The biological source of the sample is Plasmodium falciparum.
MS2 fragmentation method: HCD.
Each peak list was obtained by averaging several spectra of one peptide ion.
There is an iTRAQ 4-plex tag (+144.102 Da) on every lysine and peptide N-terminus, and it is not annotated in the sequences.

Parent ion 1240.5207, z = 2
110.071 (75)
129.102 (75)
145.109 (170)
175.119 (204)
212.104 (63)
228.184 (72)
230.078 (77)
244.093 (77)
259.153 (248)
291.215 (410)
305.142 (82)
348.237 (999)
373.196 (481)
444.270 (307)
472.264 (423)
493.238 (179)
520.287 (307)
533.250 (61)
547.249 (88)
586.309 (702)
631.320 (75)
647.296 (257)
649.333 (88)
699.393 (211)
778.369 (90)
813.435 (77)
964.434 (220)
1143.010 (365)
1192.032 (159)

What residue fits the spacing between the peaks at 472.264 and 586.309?
Taking the difference yields 114.045, in agreement with asparagine (N), residue mass 114.043.

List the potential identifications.
  NNVNINDS[Phospho]YEEGEEEGDGK, probability 85%
  NNVNINDSY[Phospho]EEGEEEGDGK, probability 15%
Too few site-determining ions to place the modification firmly.

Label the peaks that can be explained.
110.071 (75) [n/a]
129.102 (75) [n/a]
145.109 (170) [tag ion]
175.119 (204) [n/a]
212.104 (63) [n/a]
228.184 (72) [n/a]
230.078 (77) [internal ND]
244.093 (77) [n/a]
259.153 (248) [b1]
291.215 (410) [y1]
305.142 (82) [n/a]
348.237 (999) [y2]
373.196 (481) [b2]
444.270 (307) [a3]
472.264 (423) [b3]
493.238 (179) [n/a]
520.287 (307) [y4]
533.250 (61) [n/a]
547.249 (88) [y9^2]
586.309 (702) [b4]
631.320 (75) [y5-H2O]
647.296 (257) [n/a]
649.333 (88) [y5]
699.393 (211) [b5]
778.369 (90) [y6]
813.435 (77) [b6]
964.434 (220) [y8]
1143.010 (365) [n/a]
1192.032 (159) [n/a]

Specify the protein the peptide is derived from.
MATH and LRR domain-containing protein PFE0570w (PFE0570w, Q8I3Z1), residues 7690 to 7708.